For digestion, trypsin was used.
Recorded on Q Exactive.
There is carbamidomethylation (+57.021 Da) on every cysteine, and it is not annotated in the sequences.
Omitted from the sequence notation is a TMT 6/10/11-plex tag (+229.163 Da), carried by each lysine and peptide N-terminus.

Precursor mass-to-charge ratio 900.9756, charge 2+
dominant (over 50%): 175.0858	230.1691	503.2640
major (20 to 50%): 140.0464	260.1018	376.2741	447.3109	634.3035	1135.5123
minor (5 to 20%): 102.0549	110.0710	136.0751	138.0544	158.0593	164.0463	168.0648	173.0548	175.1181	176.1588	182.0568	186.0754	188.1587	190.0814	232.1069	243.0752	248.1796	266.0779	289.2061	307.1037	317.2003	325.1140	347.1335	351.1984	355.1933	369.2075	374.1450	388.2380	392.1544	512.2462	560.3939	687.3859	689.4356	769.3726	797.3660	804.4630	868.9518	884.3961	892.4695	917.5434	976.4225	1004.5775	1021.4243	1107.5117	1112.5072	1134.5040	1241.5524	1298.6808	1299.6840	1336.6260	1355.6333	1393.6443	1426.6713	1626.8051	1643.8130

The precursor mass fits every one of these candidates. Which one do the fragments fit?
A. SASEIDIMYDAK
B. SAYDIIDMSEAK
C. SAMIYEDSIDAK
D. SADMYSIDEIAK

Pick D, SADMYSIDEIAK.

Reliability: 0.99
Peak labels: 102.0549 = imm E; 136.0751 = imm Y; 230.1691 = tag ion; 289.2061 = a1; 317.2003 = b1; 376.2741 = y1; 388.2380 = b2; 447.3109 = y2; 503.2640 = b3; 560.3939 = y3; 634.3035 = b4; 689.4356 = y4; 769.3726 = a5; 797.3660 = b5; 804.4630 = y5; 884.3961 = b6; 917.5434 = y6; 1004.5775 = y7; 1112.5072 = b8; 1241.5524 = b9; 1298.6808 = y9; 1336.6260 = b10-H2O